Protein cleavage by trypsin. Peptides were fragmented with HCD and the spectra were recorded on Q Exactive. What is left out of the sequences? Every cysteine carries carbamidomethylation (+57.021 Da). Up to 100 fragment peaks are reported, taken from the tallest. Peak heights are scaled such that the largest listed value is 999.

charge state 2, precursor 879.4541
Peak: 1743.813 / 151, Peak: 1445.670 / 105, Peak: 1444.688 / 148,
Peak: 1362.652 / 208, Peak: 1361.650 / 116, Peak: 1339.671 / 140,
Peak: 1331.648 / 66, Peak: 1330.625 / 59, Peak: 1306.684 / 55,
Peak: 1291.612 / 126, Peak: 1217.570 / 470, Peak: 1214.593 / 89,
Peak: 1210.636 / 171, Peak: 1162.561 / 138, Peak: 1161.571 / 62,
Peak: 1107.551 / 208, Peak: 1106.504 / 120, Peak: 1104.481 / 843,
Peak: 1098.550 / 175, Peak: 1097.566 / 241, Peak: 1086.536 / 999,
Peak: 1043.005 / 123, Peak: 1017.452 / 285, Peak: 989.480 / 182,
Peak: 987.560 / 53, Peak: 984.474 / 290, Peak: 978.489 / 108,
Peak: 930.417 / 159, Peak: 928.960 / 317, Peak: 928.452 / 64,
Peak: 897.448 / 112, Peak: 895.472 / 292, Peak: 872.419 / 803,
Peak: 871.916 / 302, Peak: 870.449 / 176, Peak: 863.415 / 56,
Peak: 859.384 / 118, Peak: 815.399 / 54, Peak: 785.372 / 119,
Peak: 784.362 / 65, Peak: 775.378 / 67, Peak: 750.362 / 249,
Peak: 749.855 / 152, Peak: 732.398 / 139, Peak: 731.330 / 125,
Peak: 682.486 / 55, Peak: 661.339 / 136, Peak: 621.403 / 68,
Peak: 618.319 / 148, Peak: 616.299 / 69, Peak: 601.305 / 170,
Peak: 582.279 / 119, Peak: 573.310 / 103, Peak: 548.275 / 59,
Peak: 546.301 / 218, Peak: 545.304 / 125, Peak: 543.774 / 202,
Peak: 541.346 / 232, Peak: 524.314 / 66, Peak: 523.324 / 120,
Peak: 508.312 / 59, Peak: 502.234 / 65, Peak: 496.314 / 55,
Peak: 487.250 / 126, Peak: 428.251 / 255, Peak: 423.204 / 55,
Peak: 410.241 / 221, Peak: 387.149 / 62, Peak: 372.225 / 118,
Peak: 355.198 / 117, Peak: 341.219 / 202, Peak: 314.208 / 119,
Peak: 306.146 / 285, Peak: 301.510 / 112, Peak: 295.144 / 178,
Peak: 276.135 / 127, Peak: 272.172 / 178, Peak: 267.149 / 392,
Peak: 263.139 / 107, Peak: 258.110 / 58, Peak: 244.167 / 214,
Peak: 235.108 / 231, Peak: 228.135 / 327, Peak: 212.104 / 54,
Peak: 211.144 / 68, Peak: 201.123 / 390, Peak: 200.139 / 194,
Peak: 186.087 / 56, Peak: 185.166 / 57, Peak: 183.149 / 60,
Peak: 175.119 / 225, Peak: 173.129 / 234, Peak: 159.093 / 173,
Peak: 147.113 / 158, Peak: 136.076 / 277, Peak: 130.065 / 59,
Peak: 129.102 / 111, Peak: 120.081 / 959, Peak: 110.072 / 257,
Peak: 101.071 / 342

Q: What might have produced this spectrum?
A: SLINLLSSAQDEDQPK
Match confidence: 90%
Next best: n/a

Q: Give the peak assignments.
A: 101.07: Imm-Q | 129.10: y1-H2O | 147.11: y1 | 173.13: a2 | 201.12: b2 | 244.17: y2 | 314.21: b3 | 341.22: internal LIN | 355.20: y3-NH3 | 372.23: y3 | 410.24: b4-H2O | 428.25: b4 | 487.25: y4 | 523.32: b5-H2O | 524.31: b5-NH3 | 616.30: y5 | 731.33: y6 | 859.38: y7 | 870.45: parent-H2O++ | 930.42: y8 | 1017.45: y9 | 1104.48: y10 | 1217.57: y11 | 1444.69: y13

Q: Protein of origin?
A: DmX-like protein 2 (DMXL2, Q8TDJ6, Homo sapiens), residues 2324 to 2339 (shared; other genes: 7).

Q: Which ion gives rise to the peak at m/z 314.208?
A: It is b3 at m/z 314.208: the first 3 residues (SLI), charge 1+.

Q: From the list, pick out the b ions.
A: b2, b3 and b4.